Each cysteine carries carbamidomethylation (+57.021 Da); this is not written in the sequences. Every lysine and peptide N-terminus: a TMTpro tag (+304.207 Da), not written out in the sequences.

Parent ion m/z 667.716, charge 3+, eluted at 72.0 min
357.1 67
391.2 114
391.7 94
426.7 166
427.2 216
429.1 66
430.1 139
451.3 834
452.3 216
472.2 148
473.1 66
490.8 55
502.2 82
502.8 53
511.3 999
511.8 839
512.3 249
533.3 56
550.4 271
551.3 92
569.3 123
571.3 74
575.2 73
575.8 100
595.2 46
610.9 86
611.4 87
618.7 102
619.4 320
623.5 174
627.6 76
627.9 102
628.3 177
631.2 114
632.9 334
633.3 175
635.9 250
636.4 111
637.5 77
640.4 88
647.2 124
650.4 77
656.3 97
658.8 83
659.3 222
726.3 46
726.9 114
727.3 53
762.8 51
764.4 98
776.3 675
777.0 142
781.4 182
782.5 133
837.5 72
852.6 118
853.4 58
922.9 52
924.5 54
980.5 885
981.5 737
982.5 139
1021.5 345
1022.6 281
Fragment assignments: 451.3: y1 | 550.4: y2 | 764.4: y4 | 924.5: y5 | 1021.5: y6 | 511.3: y6++ | 575.8: y7++ | 610.9: y8++ | 569.3: b2 | 781.4: b4 | 852.6: b5 | 980.5: b6 | 490.8: b6++ | 619.4: b8++ | 726.9: b10++ | 776.3: b11++ | 533.3: y2-NH3 | 650.4: b3-H2O | 640.4: a3 | 452.3: y1 isotope | 853.4: b5 isotope | 1022.6: y6 isotope
ID: TYVIAQPCVDVK
Conf.: firm, 99%
Other contenders: n/a
PTMs: only the fixed ones
Chemical formula: C78[13C]14H151N17[15N]4O25S

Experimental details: Sample organism: Streptomyces formicae. Conditions of this sample: material: whole-cell biomass; medium: SFM agar; time: 5 days growth. The peptides come from proteins digested with trypsin. The instrument was Orbitrap Eclipse, and the fragmentation method was CID. Low-resolution MS/MS; allow 0.5 m/z on fragment masses.